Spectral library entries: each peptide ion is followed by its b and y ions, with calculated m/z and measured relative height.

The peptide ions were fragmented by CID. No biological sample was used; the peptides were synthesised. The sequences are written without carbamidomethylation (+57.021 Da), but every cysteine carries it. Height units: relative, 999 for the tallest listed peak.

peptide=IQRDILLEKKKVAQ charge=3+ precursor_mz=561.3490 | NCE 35
(199.629, 10) b3++
(218.114, 40) y2
(257.143, 30) b4++
(317.182, 10) y3
(351.237, 130) y6++
(370.227, 20) b6++
(398.251, 30) b3
(415.758, 20) y7++
(445.277, 80) y4
(472.300, 90) y8++
(491.290, 10) b8++
(513.278, 290) b4
(528.842, 30) y9++
(555.338, 360) b9++
(573.372, 160) y5
(585.384, 190) y10++
(619.385, 100) b10++
(626.362, 120) b5
(642.898, 10) y11++
(683.432, 80) b11++
(701.467, 120) y6
(720.948, 30) y12++
(732.967, 200) b12++
(739.446, 250) b6
(768.485, 999) b13++
(830.509, 100) y7
(852.530, 140) b7
(943.594, 40) y8
(981.573, 190) b8
(1109.668, 30) b9

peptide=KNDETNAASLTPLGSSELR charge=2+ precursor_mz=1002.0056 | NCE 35
(288.203, 20) y2
(358.172, 10) b3
(487.215, 10) b4
(504.278, 30) y4
(580.320, 20) y11++
(588.262, 20) b5
(591.310, 50) y5
(648.331, 110) y6
(651.357, 10) y13++
(702.305, 30) b6
(706.854, 10) b14++
(750.370, 20) b15++
(758.902, 10) y15++
(761.415, 40) y7
(773.342, 100) b7
(793.886, 20) b16++
(823.423, 20) y16++
(844.380, 140) b8
(858.468, 999) y8
(880.937, 20) y17++
(914.950, 20) b18++
(931.412, 70) b9
(937.958, 160) y18++
(959.516, 569) y9
(1044.496, 170) b10
(1072.600, 180) y10
(1145.543, 270) b11
(1159.632, 460) y11
(1230.669, 330) y12
(1301.706, 110) y13
(1355.680, 50) b13
(1412.702, 40) b14
(1415.749, 130) y14
(1499.734, 30) b15
(1516.797, 110) y15
(1586.766, 10) b16
(1645.839, 90) y16
(1715.808, 40) b17
(1760.866, 60) y17
(1828.892, 30) b18
(1874.909, 50) y18

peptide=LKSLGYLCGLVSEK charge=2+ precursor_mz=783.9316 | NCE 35
(242.186, 164) b2
(276.155, 36) y2
(329.218, 18) b3
(363.187, 236) y3
(396.700, 36) y7++
(442.302, 91) b4
(462.256, 91) y4
(496.765, 18) b9++
(499.324, 73) b5
(534.773, 18) y9++
(553.307, 36) b10++
(563.284, 54) y10++
(575.340, 73) y5
(619.826, 272) y11++
(632.361, 236) y6
(662.387, 654) b6
(663.342, 200) y12++
(710.879, 109) b13++
(727.390, 272) y13++
(775.471, 908) b7
(792.392, 400) y7
(905.476, 472) y8
(935.502, 127) b8
(992.523, 36) b9
(1068.539, 327) y9
(1105.607, 182) b10
(1125.561, 618) y10
(1204.676, 272) b11
(1238.645, 345) y11
(1291.708, 36) b12
(1325.677, 999) y12
(1420.750, 182) b13

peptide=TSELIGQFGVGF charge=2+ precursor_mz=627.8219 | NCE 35
(223.108, 60) y2
(318.130, 20) b3
(322.176, 20) y3
(379.198, 40) y4
(431.214, 110) b4
(526.266, 400) y5
(544.298, 889) b5
(601.319, 60) b6
(654.325, 40) y6
(711.346, 999) y7
(729.378, 190) b7
(824.430, 110) y8
(876.446, 80) b8
(933.468, 10) b9
(937.514, 30) y9
(1032.536, 130) b10
(1089.557, 70) b11

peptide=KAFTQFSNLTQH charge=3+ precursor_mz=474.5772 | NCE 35
(156.077, 107) y1
(200.139, 27) b2
(249.637, 67) y4++
(284.135, 67) y2
(288.661, 120) b5++
(306.659, 107) y5++
(347.208, 67) b3
(350.175, 146) y6++
(362.195, 253) b6++
(385.183, 999) y3
(405.711, 493) b7++
(423.709, 240) y7++
(448.255, 133) b4
(462.732, 879) b8++
(487.738, 53) y8++
(498.267, 333) y4
(519.274, 666) b9++
(538.262, 67) y9++
(569.798, 80) b10++
(576.314, 519) b5
(611.796, 27) y10++
(612.310, 559) y5
(633.828, 27) b11++
(647.315, 40) y11++
(699.342, 280) y6
(723.382, 266) b6
(810.414, 93) b7
(846.410, 107) y7
(924.457, 107) b8